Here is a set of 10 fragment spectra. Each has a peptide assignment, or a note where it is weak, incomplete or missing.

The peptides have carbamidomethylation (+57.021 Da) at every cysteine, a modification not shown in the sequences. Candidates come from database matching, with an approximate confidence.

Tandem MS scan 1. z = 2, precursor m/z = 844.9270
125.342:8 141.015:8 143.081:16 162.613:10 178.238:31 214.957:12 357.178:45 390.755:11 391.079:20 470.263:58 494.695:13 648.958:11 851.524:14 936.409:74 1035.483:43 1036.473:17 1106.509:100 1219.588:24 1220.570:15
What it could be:
#1 (carb)-VVDLLAVNCDIVCR: 0.40
Measured neutral mass: 1687.839 Da
Assigned peaks:
mz,ion
1106.51,y9
936.41,y7
470.26,b4
357.18,b3
1035.48,y8
1219.59,y10
143.08,b1

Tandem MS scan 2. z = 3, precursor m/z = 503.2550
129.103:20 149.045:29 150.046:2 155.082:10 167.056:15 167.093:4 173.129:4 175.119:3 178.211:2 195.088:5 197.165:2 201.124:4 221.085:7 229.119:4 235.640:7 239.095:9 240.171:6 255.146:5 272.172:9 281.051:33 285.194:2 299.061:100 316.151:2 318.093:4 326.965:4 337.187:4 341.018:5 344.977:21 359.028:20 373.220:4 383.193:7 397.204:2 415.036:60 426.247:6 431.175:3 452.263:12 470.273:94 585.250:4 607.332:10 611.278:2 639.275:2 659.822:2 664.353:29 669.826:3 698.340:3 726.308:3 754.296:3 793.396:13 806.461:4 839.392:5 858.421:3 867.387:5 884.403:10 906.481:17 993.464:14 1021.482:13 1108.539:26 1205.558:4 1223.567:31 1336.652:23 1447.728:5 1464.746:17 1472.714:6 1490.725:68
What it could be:
#1 (carb)-KLDSDLEGHPTPR: 0.90
Modified residues: carbamylation on the N-terminus
Measured neutral mass: 1506.743 Da
Assigned peaks:
mz,ion
470.27,y4
1223.57,y11
664.35,y6
1108.54,y10
1336.65,y12
906.48,y8
793.40,y7
452.26,y4-H2O
607.33,y5
884.40,b8-NH3
272.17,y2
383.19,b3-NH3
235.64,y4^2+
255.15,y2-NH3
585.25,b5-NH3
1205.56,y11-H2O
373.22,y3
318.09,internal-DSD
431.18,internal-LDSD
175.12,y1
698.34,b6-NH3
659.82,y12-H2O^2+
285.19,b2
316.15,internal-LDS
397.20,y7^2+

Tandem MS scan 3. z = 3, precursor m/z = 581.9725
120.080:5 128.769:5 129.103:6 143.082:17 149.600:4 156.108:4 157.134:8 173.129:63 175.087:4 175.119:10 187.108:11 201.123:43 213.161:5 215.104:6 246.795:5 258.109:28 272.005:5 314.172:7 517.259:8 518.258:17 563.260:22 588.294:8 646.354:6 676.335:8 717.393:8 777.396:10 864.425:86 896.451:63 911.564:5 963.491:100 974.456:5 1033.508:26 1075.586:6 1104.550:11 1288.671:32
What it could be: not identified
Measured neutral mass: 1742.896 Da

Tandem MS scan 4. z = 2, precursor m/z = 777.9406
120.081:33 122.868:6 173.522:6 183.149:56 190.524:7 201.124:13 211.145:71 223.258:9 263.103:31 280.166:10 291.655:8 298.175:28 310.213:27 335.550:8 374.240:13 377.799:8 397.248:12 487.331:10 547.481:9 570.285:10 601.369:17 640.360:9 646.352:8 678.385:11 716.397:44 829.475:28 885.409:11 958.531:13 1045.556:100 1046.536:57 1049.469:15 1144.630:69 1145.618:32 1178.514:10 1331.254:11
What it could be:
#1 LSPLVSELN(deam)NLNLK: 0.95
Modified residues: deamidation on N9
Measured neutral mass: 1553.867 Da
Assigned peaks:
mz,ion
1045.56,y9
211.15,internal-PL
1144.63,y10
183.15,internal-PL-CO
716.40,y6
298.18,b3
829.48,y7
310.21,internal-PLV
601.37,y5
958.53,y8
374.24,y3
201.12,b2
397.25,internal-SPLV
487.33,y4
280.17,b3-H2O

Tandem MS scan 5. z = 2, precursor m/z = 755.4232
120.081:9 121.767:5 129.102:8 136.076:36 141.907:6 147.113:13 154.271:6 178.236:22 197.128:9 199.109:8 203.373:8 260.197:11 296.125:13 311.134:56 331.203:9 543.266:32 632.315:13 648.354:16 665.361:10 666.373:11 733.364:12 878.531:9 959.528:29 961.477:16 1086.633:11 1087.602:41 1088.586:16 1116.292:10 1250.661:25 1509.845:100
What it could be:
#1 (pyro)-EAQLAHTLLQYIK: 0.75
Measured neutral mass: 1508.832 Da
Assigned peaks:
mz,ion
1509.85,precursor
311.13,b3
1087.60,b10
136.08,immonium Y
959.53,b9
1250.66,b11
632.32,b6
147.11,y1
733.36,b7
260.20,y2
1086.63,y9
878.53,y7
129.10,y1-H2O

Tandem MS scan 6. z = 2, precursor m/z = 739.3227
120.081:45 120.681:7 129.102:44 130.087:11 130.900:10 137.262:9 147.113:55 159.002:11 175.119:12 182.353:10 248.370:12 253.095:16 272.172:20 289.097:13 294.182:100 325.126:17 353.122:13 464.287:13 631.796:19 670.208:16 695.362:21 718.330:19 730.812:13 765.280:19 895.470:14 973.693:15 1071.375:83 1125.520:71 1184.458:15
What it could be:
#1 (carb)-GDHDDSICAGIFK: 0.85
Modified residues: carbamylation on the N-terminus
Measured neutral mass: 1476.631 Da
Assigned peaks:
mz,ion
294.18,y2
1071.38,b10
1125.52,y10
147.11,y1
120.08,immonium F
129.10,y1-H2O
695.36,y6
631.80,y11^2+
765.28,b7-H2O
325.13,a3
253.10,internal-DH
670.21,b6
1184.46,b11
895.47,y8
464.29,y4
353.12,b3
289.10,internal-CAG
730.81,precursor-NH3^2+
130.09,y1-NH3

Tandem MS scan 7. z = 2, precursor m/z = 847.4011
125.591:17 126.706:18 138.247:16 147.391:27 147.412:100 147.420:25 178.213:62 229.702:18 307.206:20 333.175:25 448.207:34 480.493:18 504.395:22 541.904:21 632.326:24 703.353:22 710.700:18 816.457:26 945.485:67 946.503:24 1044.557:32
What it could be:
#1 MSNTTDVELAAIDADK: 0.90
Modified residues: none
Measured neutral mass: 1692.788 Da
Assigned peaks:
mz,ion
945.49,y9
448.21,y4
1044.56,y10
816.46,y8
333.18,y3
632.33,y6
703.35,y7

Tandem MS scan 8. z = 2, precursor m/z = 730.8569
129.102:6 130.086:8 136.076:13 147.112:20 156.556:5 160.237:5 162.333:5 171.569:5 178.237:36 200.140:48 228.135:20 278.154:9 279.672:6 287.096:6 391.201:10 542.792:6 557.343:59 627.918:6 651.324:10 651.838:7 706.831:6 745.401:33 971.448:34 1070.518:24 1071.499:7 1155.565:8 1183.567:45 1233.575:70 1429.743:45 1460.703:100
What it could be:
#1 NLYVVNEISEMK with a sodium ion in place of a proton (+21.982 Da); the site is not settled: 0.40
Measured neutral mass: 1459.699 Da
Assigned peaks:
mz,ion
1460.70,precursor
1233.58,y10
200.14,a2
1183.57,b10
971.45,y8
1070.52,y9
228.14,b2
147.11,y1
136.08,immonium Y
391.20,b3
278.15,y2
1155.57,a10
130.09,y1-NH3
129.10,y1-H2O

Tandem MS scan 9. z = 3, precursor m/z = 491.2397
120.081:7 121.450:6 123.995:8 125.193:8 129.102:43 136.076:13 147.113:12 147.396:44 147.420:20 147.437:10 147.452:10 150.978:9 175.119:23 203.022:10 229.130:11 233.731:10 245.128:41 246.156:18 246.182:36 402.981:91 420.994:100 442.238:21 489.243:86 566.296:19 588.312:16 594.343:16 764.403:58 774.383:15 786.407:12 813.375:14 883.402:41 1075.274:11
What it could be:
#1 KPPDQMDAVNEAR at M+1: 0.99
Modified residues: none
Measured neutral mass: 1470.697 Da (M+1 peak)
Assigned peaks:
mz,ion
489.24,y4
883.40,b8
245.13,y4^2+
175.12,y1
566.30,b5
246.16,y2
588.31,y5
774.38,y7
229.13,y2-NH3

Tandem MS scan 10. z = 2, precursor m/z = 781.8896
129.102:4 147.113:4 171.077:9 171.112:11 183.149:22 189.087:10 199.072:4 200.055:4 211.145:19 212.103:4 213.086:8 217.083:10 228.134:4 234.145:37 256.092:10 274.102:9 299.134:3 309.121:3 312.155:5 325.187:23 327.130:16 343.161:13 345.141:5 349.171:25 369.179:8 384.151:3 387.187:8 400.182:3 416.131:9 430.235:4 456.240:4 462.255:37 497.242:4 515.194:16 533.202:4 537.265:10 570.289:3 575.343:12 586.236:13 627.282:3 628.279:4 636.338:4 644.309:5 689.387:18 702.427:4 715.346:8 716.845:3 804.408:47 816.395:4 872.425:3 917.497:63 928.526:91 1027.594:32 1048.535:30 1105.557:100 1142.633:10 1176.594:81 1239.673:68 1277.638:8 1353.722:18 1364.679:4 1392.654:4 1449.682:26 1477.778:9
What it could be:
#1 IGN(deam)TAGMIDNIIDSK: 0.99
Modified residues: deamidation on N3
Measured neutral mass: 1561.765 Da
Assigned peaks:
mz,ion
1105.56,y10
1176.59,y11
917.50,y8
804.41,y7
462.26,y4
234.15,y2
1048.54,y9
1449.68,y14
349.17,y3
689.39,y6
343.16,internal-IDN
575.34,y5
171.11,b2
256.09,internal-GN(deam)T-H2O
189.09,internal-N(deam)T-CO
217.08,internal-N(deam)T
274.10,internal-GN(deam)T
387.19,b4
369.18,b4-H2O
1277.64,y12
345.14,internal-GN(deam)TA
628.28,b7-H2O
147.11,y1
228.13,internal-NI
129.10,y1-H2O
199.07,internal-N(deam)T-H2O
1392.65,y13

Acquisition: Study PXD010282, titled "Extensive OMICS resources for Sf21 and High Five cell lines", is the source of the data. The study's record names Spodoptera frugiperda and Trichoplusia ni. Proteins were proteolysed with trypsin. Multiply charged fragments may be listed at their singly charged m/z, since the data were charge-deconvoluted.